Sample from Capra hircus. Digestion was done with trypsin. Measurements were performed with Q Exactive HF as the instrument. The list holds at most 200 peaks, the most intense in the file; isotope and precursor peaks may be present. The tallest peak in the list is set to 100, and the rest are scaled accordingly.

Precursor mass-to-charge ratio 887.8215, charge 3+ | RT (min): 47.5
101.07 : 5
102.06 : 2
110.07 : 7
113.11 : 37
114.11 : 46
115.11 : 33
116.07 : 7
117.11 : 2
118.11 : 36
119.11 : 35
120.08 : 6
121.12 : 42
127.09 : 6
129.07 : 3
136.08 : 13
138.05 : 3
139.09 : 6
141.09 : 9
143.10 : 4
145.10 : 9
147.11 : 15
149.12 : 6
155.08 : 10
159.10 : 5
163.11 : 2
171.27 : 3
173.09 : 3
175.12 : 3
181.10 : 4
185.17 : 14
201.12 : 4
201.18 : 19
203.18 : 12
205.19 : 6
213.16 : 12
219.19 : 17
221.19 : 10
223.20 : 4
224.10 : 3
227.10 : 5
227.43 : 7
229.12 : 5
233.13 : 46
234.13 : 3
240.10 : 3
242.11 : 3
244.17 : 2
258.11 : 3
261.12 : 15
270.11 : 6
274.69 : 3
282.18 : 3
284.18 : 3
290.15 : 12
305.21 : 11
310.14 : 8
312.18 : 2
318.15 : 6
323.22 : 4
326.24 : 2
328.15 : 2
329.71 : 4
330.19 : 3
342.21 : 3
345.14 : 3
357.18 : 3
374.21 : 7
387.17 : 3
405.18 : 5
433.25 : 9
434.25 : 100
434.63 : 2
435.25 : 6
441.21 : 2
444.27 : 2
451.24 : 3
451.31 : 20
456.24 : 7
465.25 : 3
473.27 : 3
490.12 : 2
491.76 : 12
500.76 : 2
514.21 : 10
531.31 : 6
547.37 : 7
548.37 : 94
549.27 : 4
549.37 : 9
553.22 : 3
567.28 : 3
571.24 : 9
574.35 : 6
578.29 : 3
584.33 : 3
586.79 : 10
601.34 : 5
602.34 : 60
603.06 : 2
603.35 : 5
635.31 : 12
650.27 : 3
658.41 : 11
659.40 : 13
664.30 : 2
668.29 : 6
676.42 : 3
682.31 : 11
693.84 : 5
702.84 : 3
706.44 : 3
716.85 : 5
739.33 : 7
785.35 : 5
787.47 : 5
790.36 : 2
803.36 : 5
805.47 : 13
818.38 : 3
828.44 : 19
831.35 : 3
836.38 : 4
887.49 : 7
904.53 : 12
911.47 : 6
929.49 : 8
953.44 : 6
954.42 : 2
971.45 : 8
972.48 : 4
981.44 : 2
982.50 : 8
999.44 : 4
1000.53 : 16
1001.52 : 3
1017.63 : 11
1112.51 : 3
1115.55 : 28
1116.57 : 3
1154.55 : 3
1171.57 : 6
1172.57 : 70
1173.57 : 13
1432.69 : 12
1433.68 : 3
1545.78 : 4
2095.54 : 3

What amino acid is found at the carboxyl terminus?
It is lysine (K).

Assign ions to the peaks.
- y1 +K[iTRAQ8plex], 451.31
- y2 +P, 548.37
- y2++, 274.69
- y3 +Q, 676.42
- y4 +E, 805.47
- y5 +V, 904.53
- y6 +I, 1017.63
- b1 +[iTRAQ8plex]-E, 434.25
- b2 +P, 531.31
- b3 +A, 602.34
- b5 +PE, 828.44
- b6 +T, 929.49
- b7 +A, 1000.53
- b8 +D, 1115.55
- b9 +G, 1172.57
- b11 +PY, 1432.69
- b12 +L, 1545.78
- y3-NH3, 659.40
- y4-H2O, 787.47
- b3-H2O, 584.33
- b6-H2O, 911.47
- b7-H2O, 982.50
- b9-H2O, 1154.55
- a3, 574.35
- int. GP-CO, 127.09
- int. GP, 155.08
- int. TA, 173.09
- int. LV-CO, 185.17
- int. VE-CO, 201.12
- int. LV, 213.16
- int. PE, 227.10
- int. VE, 229.12
- int. PY-CO, 233.13
- int. EQ-H2O, 240.10
- int. EQ, 258.11
- int. PY, 261.12
- int. DGP, 270.11
- int. PET-H2O, 310.14
- int. GPY, 318.15
- int. LVI, 326.24
- int. PET, 328.15
- int. TADG, 345.14
- int. PYL, 374.21
- int. PYLV, 473.27
- int. PETAD, 514.21
- int. PAPETA, 567.28
- int. PETADG, 571.24
- imm. Q, 101.07
- imm. E, 102.06
- imm. Y, 136.08
- tag ion, 305.21
- reporter, 113.11
- reporter, 114.11
- reporter, 115.11
- reporter, 117.11
- reporter, 118.11
- reporter, 119.11
- reporter, 121.12
- int. PY-CO isotope, 234.13
- b1 isotope, 435.25
- y2 isotope, 549.37
- b3 isotope, 603.35
- b9 isotope, 1173.57
- b11 isotope, 1433.68

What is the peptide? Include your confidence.
[iTRAQ8plex]-EPAPETADGPYLVIVEQPK[iTRAQ8plex] (confident)

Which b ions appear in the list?
b1, b2, b3, b5, b6, b7, b8, b9, b11 and b12.

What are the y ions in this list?
y1, y2, y3, y4, y5 and y6.